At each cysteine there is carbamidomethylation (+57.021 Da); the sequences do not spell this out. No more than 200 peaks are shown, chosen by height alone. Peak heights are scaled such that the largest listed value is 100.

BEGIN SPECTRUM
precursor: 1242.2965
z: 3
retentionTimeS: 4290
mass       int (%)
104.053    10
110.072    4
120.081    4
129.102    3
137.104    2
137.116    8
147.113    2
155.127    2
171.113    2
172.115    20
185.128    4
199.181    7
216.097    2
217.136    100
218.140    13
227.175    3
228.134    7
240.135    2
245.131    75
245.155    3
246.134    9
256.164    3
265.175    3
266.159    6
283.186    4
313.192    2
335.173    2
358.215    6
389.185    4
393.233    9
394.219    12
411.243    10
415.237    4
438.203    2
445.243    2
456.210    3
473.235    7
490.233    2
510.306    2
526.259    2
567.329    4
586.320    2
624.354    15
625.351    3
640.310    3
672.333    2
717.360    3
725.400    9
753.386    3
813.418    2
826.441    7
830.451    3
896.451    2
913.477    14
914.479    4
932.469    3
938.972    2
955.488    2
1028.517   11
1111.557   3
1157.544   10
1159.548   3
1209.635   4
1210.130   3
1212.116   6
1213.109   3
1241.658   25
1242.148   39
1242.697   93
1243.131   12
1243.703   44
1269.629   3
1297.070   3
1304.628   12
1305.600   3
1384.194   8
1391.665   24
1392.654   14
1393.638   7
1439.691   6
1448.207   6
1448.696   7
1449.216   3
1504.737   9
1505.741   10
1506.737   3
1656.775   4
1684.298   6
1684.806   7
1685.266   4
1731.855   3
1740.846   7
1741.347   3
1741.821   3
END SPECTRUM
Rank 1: MIIGSTNIETELR[+10.0083]PSNNLNLLSFEDSTTGGVQQK[+8.0142]
Match probability: 99%
Formula: C145[13C]12H260N38[15N]6O57S; Monoisotopic mass: 3723.8744 Da; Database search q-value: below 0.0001; Source protein: Bifunctional 3'-5' exonuclease/ATP-dependent helicase WRN (WRN, Q14191); Position in protein: 298-331; Species: Homo sapiens; Precursor neutral mass: 3723.868 Da; Order not fixed by the main ion series: M1-I2, S5-N7, E9-L12, R13-L18, N19-L20
Marked peaks: 155.127 = y1; 283.186 = y2; 411.243 = y3; 510.306 = y4; 567.329 = y5; 624.354 = y6; 725.400 = y7; 826.441 = y8; 913.477 = y9; 1028.517 = y10; 1157.544 = y11; 1304.628 = y12; 1391.665 = y13; 1504.737 = y14; 1731.855 = y16; 1212.116 = y22^2; 1448.207 = y26^2; 245.131 = b2; 358.215 = b3; 415.237 = b4; 717.360 = b7; 830.451 = b8; 137.116 = y1-18; 265.175 = y2-18; 266.159 = y2-17; 393.233 = y3-18; 394.219 = y3-17; 896.451 = y9-17; 1439.691 = y26-17^2; 813.418 = b8-17; 932.469 = b17-17^2; 217.136 = a2; 171.113 = internal IG; 199.181 = internal II-28; 216.097 = internal TN; 227.175 = internal II; 228.134 = internal NI; 526.259 = internal PSNNL; 104.053 = immonium M; 120.081 = immonium F; 218.140 = a2 iso1; 246.134 = b2 iso1; 914.479 = y9 iso1; 1505.741 = y14 iso1; 1506.737 = y14 iso2

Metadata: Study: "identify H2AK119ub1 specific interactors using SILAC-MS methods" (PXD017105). Species: Homo sapiens. Sample details: strain: HEK293T; material: nuclear extract pull-down; extract: mononucleosome pull-down, in-gel digest; bait: H2AK119ub1 mononucleosome and unmodified H2A mononucleosome mixed. Enzymatic digestion was performed using trypsin. Note that the data were acquired on Q Exactive with HCD fragmentation.